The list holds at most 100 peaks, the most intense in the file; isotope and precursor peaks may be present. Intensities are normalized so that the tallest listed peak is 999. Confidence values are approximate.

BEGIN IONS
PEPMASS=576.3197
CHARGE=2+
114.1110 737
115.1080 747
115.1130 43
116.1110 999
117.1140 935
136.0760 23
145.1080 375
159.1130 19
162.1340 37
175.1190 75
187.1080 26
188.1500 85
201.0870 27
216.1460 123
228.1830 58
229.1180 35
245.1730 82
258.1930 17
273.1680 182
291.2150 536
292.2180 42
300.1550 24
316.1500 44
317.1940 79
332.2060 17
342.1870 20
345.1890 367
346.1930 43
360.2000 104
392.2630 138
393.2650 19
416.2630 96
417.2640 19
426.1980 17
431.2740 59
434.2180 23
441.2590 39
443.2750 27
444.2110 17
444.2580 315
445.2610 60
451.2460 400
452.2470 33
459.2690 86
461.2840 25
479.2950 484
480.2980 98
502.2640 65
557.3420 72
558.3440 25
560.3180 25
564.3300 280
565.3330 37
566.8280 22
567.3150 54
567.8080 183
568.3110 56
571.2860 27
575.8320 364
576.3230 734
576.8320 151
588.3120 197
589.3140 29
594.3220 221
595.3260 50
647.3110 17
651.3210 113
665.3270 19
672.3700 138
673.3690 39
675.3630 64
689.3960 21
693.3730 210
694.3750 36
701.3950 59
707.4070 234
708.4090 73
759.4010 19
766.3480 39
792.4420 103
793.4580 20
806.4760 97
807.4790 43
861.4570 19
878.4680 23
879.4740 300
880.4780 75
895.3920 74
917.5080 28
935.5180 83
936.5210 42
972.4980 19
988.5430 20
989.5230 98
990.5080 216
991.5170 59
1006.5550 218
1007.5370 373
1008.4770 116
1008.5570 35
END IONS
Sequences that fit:
1. [iTRAQ4plex]-QSVELC[Carbamidomethyl]K[iTRAQ4plex] (confidence 0.99)
Chemical formula: C43[13C]6H86N12[15N]2O15S
Calculated monoisotopic mass: 1150.6260 Da
Matched intensity: 59%
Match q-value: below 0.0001
Order not fixed by the main ion series: none
Fragment annotation:
- 114.11: tag reporter
- 115.11: tag reporter
- 115.11: tag reporter
- 116.11: tag reporter
- 117.11: tag reporter
- 145.11: whole tag
- 245.17: a1
- 273.17: b1
- 291.22: y1
- 292.22: y1 13C
- 316.15: int(SVE)
- 332.21: a2
- 342.19: b2-H2O
- 360.20: b2
- 431.27: a3
- 434.22: y2-NH3
- 441.26: b3-H2O
- 451.25: y2
- 452.25: y2 13C
- 459.27: b3
- 560.32: a4
- 564.33: y3
- 565.33: y3 13C
- 567.32: parent-H2O^2
- 567.81: parent-NH3^2
- 568.31: parent-NH3^2 13C
- 571.29: b4-NH3
- 576.32: parent^2
- 588.31: b4
- 589.31: b4 13C
- 675.36: y4-H2O
- 693.37: y4
- 694.38: y4 13C
- 701.40: b5
- 792.44: y5
- 861.46: y6-H2O
- 879.47: y6
- 880.48: y6 13C

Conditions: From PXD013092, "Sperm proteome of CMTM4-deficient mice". The sample was taken from Mus musculus. Digestion: trypsin. The mass spectrometer used for acquisition was Q Exactive.